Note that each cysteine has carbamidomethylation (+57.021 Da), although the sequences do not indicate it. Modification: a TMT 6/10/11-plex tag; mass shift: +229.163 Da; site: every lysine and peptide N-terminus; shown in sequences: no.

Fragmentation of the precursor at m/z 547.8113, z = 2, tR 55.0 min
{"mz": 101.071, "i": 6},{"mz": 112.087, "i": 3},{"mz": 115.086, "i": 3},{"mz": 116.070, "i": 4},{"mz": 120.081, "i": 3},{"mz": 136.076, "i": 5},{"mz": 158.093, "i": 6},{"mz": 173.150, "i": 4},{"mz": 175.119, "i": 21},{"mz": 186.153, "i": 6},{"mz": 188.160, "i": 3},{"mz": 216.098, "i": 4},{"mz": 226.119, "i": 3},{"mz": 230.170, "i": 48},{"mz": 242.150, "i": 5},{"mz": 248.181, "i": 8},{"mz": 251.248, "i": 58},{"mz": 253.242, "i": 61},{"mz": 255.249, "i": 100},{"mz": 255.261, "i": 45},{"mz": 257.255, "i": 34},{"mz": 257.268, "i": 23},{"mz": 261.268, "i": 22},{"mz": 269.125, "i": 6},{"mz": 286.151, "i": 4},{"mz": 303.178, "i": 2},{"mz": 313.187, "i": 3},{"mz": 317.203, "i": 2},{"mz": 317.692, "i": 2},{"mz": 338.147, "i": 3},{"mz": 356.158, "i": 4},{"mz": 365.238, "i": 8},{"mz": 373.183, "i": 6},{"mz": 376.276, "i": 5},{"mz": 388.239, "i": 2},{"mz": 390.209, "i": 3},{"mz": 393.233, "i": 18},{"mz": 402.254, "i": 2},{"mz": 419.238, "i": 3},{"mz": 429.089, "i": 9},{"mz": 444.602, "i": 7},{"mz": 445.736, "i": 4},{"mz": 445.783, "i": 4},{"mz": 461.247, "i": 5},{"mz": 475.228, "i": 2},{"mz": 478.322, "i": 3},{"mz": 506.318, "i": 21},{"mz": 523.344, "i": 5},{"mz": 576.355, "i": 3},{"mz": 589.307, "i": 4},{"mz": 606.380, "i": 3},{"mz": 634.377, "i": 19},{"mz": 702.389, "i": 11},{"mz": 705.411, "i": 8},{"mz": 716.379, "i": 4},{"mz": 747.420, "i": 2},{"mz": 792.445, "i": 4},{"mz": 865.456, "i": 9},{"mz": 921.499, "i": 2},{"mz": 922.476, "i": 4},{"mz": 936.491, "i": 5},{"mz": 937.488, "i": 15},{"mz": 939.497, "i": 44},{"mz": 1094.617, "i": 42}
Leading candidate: YLQASQR, 0.99
Mods: only the fixed ones
Formula: C45[13C]4H80N13[15N]O14
Precursor error: -0.2 ppm
Share of listed intensity explained: 32%
Source protein: Haloacid dehalogenase-like hydrolase domain-containing 5 (A0A3Q2CB50)
Observed mass: 1093.608 Da
Residues the ladder does not order: none
Peak identities:
mz,ion
175.119,y1
303.178,y2
390.209,y3
461.247,y4
589.307,y5
702.389,y6
393.233,b1
506.318,b2
634.377,b3
705.411,b4
792.445,b5
158.093,y1-NH3
286.151,y2-NH3
373.183,y3-NH3
365.238,a1
478.322,a2
606.380,a3
1094.617,precursor
101.071,imm Q
112.087,imm R-NH3
136.076,imm Y
230.170,tag ion

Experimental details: Sample origin: Cyprinodon variegatus. Sample conditions: run type: fraction series; material: liver; sex: male; TMT mix: 5 ethinyl estradiol 100 ng/L pools and 5 solvent control (DMSO) pools; time: 7 days exposure. The peptides result from digestion with trypsin. Spectra were acquired on LTQ Orbitrap Elite.